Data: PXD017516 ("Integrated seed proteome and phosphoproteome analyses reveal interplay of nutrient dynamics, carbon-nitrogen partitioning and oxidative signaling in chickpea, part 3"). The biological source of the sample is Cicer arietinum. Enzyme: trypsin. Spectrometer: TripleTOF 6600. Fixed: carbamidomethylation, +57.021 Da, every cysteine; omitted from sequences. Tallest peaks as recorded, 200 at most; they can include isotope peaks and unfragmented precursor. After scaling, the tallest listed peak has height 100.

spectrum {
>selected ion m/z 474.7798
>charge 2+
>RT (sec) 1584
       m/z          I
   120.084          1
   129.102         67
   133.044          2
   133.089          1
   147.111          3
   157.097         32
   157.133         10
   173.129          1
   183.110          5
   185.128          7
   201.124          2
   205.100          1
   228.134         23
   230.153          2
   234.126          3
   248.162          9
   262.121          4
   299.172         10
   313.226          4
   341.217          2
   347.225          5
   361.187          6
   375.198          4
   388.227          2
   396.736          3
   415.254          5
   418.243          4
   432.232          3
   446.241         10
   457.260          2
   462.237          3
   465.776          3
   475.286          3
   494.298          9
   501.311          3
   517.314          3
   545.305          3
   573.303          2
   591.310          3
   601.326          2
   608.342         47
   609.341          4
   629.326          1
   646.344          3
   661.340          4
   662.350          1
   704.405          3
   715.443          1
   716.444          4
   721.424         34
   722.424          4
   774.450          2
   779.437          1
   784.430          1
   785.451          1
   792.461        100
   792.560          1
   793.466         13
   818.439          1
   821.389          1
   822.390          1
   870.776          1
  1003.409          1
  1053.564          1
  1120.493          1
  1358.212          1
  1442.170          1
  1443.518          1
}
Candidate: GVAINFVTK
Est. probability: 0.99
Other possibilities: none found
Elemental formula: C44H73N11O12; Precursor error: +1.1 ppm; Backbone bonds with an ion: 7 of 8; From protein: RNA helicase (IF4A, A0A3Q7K751); Taxon: Cicer arietinum; Neutral mass: 947.545 Da; Order not fixed by the main ion series: G1-V2
Marked peaks: 792.461 -> y7 | 129.102 -> a2 | 608.342 -> y5 | 721.424 -> y6 | 157.097 -> b2 | 228.134 -> b3 | 793.466 -> y7 isotope | 299.172 -> internal-AIN | 446.241 -> internal-AINF | 157.133 -> internal-AI-CO | 494.298 -> y4 | 248.162 -> y2 | 185.128 -> internal-AI | 361.187 -> internal-NFV | 347.225 -> y3 | 313.226 -> a4 | 609.341 -> y5 isotope | 722.424 -> y6 isotope | 591.310 -> y5-NH3 | 147.111 -> y1 | 396.736 -> y7++ | 462.237 -> internal-NFVT | 465.776 -> parent-H2O++ | 704.405 -> y6-NH3 | 201.124 -> internal-VT | 230.153 -> y2-H2O | 388.227 -> y7-NH3++ | 774.450 -> y7-H2O | 341.217 -> b4 | 173.129 -> internal-VT-CO | 784.430 -> b8-H2O